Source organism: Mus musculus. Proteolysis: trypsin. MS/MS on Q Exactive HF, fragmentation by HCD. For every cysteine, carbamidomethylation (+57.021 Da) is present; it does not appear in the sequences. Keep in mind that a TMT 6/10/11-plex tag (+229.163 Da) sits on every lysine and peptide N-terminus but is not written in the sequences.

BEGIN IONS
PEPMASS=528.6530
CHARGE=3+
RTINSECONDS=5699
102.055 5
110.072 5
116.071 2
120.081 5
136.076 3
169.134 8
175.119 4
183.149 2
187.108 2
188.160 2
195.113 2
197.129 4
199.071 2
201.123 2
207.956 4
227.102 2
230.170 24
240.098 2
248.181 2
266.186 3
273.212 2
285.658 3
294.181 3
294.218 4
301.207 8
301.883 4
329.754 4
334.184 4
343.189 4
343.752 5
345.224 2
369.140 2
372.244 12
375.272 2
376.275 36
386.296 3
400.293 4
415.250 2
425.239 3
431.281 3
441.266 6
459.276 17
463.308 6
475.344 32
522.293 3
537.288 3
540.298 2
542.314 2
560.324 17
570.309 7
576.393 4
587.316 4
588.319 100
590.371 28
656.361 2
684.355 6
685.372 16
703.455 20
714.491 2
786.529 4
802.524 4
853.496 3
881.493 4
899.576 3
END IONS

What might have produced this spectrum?
1) AASEPPVLDVK: firm, 99%

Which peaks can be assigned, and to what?
b(4) at 588.319, y(1) at 376.275, y(2) at 475.344, y(3) at 590.371, whole tag at 230.170, y(4) at 703.455, b(3) at 459.276, a(4) at 560.324, b(5) at 685.372, b(2) at 372.244, b(1) at 301.207, internal PV-CO at 169.134, b(4)-H2O at 570.309, b(3)-H2O at 441.266, imm E at 102.055, internal PV at 197.129, y(5) at 802.524, b(7) at 881.493, a(7) at 853.496, internal PPV at 294.181, a(3) at 431.281, internal PPVLD at 522.293, y(6) at 899.576, internal PVLD at 425.239, a(1) at 273.212, internal EP at 227.102, internal PP at 195.113

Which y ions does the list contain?
y1, y2, y3, y4, y5 and y6.

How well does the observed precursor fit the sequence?
Referenced to the computed m/z of 528.6518, the error is +2.2 ppm.

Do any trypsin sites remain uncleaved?
Missed cleavages: none.

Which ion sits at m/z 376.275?
m/z 376.275: y(1), the last residue (K), charge 1+.